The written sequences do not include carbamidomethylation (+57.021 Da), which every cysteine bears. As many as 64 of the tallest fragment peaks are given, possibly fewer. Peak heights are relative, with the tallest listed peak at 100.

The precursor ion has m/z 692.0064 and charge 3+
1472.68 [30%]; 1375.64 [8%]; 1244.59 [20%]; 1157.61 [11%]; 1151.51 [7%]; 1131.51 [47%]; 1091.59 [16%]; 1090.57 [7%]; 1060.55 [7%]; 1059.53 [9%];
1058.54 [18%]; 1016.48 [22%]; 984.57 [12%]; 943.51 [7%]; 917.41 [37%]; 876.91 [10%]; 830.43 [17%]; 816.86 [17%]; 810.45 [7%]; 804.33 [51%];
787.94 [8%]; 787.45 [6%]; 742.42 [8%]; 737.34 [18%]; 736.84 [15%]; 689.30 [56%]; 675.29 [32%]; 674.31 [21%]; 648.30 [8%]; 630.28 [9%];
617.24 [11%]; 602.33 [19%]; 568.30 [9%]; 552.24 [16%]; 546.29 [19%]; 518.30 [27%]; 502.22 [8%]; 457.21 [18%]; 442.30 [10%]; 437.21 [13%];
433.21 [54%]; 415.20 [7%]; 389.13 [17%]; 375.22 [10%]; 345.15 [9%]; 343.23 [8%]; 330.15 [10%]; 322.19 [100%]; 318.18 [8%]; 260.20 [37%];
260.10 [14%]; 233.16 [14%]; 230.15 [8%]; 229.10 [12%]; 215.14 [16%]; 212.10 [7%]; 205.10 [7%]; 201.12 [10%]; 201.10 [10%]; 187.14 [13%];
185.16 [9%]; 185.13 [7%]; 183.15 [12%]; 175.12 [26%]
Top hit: KTIVCPMIDVIDHDDFR (prob. 99%)
Elemental formula: C90H144N24O28S2
Precursor error: -2.4 ppm
Backbone bonds with an ion: 15 of 16
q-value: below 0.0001
From protein: Polypeptide N-acetylgalactosaminyltransferase 10 (GALNT10, Q86SR1)
Residues: 259-275
Protein's organism: Homo sapiens
Stretches of unproven order: K1-T2
What each peak is: {"y1": 175.12, "y2": 322.19, "y3": 437.21, "y4": 552.24, "y5": 689.30, "y5(2+)": 345.15, "y6": 804.33, "y7": 917.41, "y8": 1016.48, "y9": 1131.51, "y10": 1244.59, "y11": 1375.64, "y12": 1472.68, "y12(2+)": 736.84, "y13(2+)": 816.86, "b2": 230.15, "b3": 343.23, "b4": 442.30, "b5": 602.33, "b7": 830.43, "b8": 943.51, "b9": 1058.54, "b10": 1157.61, "b15(2+)": 876.91, "int TI-CO": 187.14, "int PM-CO": 201.10, "int TI": 215.14, "int PM": 229.10, "int VC": 260.10, "int CPM": 389.13, "int PMID": 457.21, "int CPMI": 502.22, "y12(2+) M+1": 737.34}

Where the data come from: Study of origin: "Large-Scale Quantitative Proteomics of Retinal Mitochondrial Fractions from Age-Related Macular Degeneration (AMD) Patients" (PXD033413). This one is from Homo sapiens. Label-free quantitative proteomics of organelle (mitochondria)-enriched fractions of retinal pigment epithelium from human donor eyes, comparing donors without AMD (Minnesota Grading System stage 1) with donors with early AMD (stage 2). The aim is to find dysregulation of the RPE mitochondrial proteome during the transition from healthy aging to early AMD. Recorded for this sample: material: retinal pigment epithelium, organelle-enriched fraction; clinical group: early AMD (Minnesota Grading System stage 2). Cleaved with trypsin. Recorded on Orbitrap Fusion Lumos.